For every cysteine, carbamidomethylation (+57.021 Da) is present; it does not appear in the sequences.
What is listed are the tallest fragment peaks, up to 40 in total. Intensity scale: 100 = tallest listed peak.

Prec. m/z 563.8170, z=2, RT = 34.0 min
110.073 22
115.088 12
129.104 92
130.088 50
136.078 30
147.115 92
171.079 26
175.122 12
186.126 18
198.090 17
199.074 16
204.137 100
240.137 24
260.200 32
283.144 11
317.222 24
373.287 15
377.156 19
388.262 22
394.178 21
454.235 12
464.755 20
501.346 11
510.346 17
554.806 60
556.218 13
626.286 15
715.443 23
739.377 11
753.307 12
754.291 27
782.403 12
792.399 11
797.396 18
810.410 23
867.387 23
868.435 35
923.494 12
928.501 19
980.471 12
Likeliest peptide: EN[Ammonia-loss]GKDVIAIGK, probability 70%
Fragment ions: y_1-H2O (129.104) | y_1-NH3 (130.088) | y_1 (147.115) | y_2-H2O (186.126) | a_2 (199.074) | y_2 (204.137) | N[Ammonia-loss]GK internal (283.144) | y_3 (317.222) | y_4 (388.262) | b_4-H2O (394.178) | y_5 (501.346) | prec-H2O^2 (554.806) | b_6 (626.286) | y_7 (715.443) | b_7 (739.377) | b_8-H2O (792.399) | b_8 (810.410) | b_9 (923.494)

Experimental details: Sample details: material: bacterial cells; medium: meat simulation medium; time: exponential growth phase. Proteins were proteolysed with trypsin. Mass spectrometer: Q Exactive HF-X. Fragmentation method: HCD.